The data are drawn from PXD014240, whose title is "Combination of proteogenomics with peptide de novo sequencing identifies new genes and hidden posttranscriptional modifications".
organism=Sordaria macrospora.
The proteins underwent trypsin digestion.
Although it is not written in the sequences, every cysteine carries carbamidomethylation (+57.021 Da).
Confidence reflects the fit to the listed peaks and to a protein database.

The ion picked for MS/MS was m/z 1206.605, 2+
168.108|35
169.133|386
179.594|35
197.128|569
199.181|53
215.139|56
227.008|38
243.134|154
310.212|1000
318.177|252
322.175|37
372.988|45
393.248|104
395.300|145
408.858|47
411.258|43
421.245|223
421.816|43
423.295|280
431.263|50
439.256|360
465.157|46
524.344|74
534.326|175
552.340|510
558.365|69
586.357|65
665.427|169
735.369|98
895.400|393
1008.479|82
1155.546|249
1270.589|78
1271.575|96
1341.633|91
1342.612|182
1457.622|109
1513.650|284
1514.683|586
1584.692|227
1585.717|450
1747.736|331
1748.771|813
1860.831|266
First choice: EIPVLIYAGDADFICNW(kyn)LGNK
Confidence: good, 90%
Modifications: oxidation to kynurenine on W17 | Chemical formula: C110H166N26O33S | Bond coverage: 14 of 20 | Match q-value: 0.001 | Protein: Carboxypeptidase (SMACR_01911, A0A8S8ZX07) | Residues: 459-479 | Protein's organism: Sordaria macrospora | Stretches of unproven order: E1-I2, P3-V4, G9-D10, N16-W17, G19-K21
Fragment matches:
* 310.212 = internal IPV
* 552.340 = b5
* 895.400 = y7
* 439.256 = b4
* 1513.650 = y13
* 423.295 = internal IPVL
* 1860.831 = y16
* 318.177 = y3
* 1155.546 = y9
* 1584.692 = y14
* 421.245 = b4-H2O
* 534.326 = b5-H2O
* 665.427 = b6
* 243.134 = b2
* 735.369 = y6
* 1341.633 = y11
* 1008.479 = y8
* 1270.589 = y10
* 524.344 = a5
* 586.357 = internal PVLIY
* 215.139 = a2
* 431.263 = y4
* 465.157 = internal CNW(kyn)
* 411.258 = a4
* 322.175 = b3-H2O